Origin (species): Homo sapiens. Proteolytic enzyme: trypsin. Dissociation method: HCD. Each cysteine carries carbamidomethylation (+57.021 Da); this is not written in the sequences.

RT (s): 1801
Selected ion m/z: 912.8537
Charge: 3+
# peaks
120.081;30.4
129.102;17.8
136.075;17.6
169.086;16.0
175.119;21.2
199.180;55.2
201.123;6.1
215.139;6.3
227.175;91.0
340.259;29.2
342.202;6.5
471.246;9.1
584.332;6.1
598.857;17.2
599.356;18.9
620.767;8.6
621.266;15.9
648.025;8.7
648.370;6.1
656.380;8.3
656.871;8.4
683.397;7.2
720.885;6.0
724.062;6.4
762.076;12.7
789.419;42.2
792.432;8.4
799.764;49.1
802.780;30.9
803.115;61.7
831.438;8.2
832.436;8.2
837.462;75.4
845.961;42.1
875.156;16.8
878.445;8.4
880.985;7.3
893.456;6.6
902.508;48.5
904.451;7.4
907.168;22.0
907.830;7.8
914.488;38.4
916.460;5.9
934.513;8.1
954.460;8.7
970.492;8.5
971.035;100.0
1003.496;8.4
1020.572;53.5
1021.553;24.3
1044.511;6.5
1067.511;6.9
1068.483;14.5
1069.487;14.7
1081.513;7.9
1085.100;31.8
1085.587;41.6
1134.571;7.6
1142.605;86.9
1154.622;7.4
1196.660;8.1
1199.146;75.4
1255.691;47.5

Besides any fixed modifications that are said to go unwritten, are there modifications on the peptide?
No, there is none to report.

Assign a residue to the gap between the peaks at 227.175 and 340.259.
Peak-to-peak difference 113.084; matches leucine or isoleucine (L/I), residue mass 113.084.

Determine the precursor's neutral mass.
Taking the proton mass 1.00728 off the m/z and then multiplying by 3 gives 2735.539 Da.

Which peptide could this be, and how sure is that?
LLILDEVHLLHEDRGPVLESIVAR [near certain, 99%]

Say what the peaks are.
175.119: y1
199.180: a2
201.123: internal-SI
227.175: b2
340.259: b3
342.202: internal-ILD
471.246: internal-ILDE
598.857: y11^2+
599.356: y11^2+ 13C
656.380: y12^2+
720.885: y13^2+
789.419: y14^2+
799.764: y21^3+
837.462: y15-NH3^2+
845.961: y15^2+
875.156: y23^3+
902.508: y16^2+
907.168: parent-NH3^3+
971.035: y17^2+
1020.572: y18^2+
1085.100: y19^2+
1142.605: y20^2+
1196.660: b21^2+
1199.146: y21^2+
1255.691: y22^2+